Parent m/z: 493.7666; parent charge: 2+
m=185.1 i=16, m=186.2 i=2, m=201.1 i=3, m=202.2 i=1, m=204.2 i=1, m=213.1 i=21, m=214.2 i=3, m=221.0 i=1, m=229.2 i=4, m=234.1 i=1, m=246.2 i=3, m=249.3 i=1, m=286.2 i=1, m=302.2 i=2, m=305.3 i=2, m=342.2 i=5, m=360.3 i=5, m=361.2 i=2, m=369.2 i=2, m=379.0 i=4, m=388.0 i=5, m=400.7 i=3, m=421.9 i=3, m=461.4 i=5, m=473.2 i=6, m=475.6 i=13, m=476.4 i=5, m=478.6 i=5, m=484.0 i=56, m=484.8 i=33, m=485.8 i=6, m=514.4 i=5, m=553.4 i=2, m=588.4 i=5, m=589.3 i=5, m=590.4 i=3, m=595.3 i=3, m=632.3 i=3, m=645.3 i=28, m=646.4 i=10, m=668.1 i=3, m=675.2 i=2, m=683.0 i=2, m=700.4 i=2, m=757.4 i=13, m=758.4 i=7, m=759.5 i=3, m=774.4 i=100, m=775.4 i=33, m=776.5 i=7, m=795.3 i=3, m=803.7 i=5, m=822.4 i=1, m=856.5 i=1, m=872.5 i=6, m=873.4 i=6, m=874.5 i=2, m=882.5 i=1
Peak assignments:
246.2  y2 +AR
360.3  y3 +N
588.4  y5 +DL
645.3  y6 +G
774.4  y7 +E
213.1  b2 +LV
514.4  b5 +EGD
229.2  y2-NH3
757.4  y7-NH3
795.3  b8-NH3
185.1  a2
646.4  y6 13C
758.4  y7-NH3 13C
775.4  y7 13C
Match: LVEGDLNAR
Est. probability: 99%
Mods: none
Formula: C41H71N13O15
Calculated monoisotopic mass: 985.5193 Da
Error: -0.6 ppm
Share of listed intensity explained: 53%
Bond coverage: 6 of 8

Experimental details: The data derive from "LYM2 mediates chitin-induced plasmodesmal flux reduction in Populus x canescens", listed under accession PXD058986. Sample from Populus tremula x Populus alba. Experimental condition: strain: INRA 717-1B4; material: leaf; extract: chitin bead affinity pull-down, SDS-PAGE gel slice in-gel tryptic digest. Protease used: trypsin. Spectra were acquired on LTQ Orbitrap Velos. The fragment scans are low resolution (about ±0.5 m/z).